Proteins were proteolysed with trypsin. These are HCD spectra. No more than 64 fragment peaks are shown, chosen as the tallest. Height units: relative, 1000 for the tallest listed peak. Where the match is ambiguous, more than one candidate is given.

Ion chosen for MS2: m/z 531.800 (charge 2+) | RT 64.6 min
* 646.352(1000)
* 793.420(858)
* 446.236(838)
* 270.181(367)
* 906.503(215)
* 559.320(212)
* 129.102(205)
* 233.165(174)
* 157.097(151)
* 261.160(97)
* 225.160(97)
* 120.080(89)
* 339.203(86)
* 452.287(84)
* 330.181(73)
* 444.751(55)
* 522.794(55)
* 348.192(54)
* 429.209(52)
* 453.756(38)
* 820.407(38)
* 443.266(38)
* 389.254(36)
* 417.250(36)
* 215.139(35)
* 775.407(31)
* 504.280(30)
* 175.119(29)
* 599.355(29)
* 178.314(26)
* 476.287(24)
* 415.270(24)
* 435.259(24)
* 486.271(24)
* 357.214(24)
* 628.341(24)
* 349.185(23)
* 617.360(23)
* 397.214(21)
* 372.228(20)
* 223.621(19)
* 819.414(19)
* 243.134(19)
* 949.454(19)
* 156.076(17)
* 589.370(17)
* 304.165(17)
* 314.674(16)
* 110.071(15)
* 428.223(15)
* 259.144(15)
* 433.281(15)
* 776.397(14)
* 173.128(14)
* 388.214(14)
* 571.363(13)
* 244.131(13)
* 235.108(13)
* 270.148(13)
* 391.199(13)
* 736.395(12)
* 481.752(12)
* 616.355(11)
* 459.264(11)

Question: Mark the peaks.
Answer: 175.119 y(1) +R, 349.185 y(3) +SS, 446.236 y(4) +P, 559.320 y(5) +I, 646.352 y(6) +S, 793.420 y(7) +F, 397.214 y(7)++, 906.503 y(8) +L, 453.756 y(8)++, 157.097 b(2) +GV, 270.181 b(3) +L, 417.250 b(4) +F, 504.280 b(5) +S, 617.360 b(6) +I, 428.223 y(4)-H2O, 429.209 y(4)-NH3, 628.341 y(6)-H2O, 314.674 y(6)-H2O++, 775.407 y(7)-H2O, 776.397 y(7)-NH3, 444.751 y(8)-H2O++, 486.271 b(5)-H2O, 599.355 b(6)-H2O, 129.102 a(2), 389.254 a(4), 476.287 a(5), 589.370 a(6), 522.794 p-H2O++, 233.165 int(LF-CO), 235.108 int(FS), 261.160 int(LF), 330.181 int(LFS-H2O), 348.192 int(LFS), 120.080 F immonium

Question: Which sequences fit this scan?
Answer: GVLFSIPSSR - confident

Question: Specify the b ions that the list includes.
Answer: b2, b3, b4, b5 and b6.

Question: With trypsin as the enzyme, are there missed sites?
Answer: Zero missed sites.

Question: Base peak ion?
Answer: The signal at m/z 646.352 is annotated y(6): the last 6 residues (SIPSSR), charge 1+.

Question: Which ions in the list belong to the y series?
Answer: y1, y3, y4, y5, y6, y7 and y8.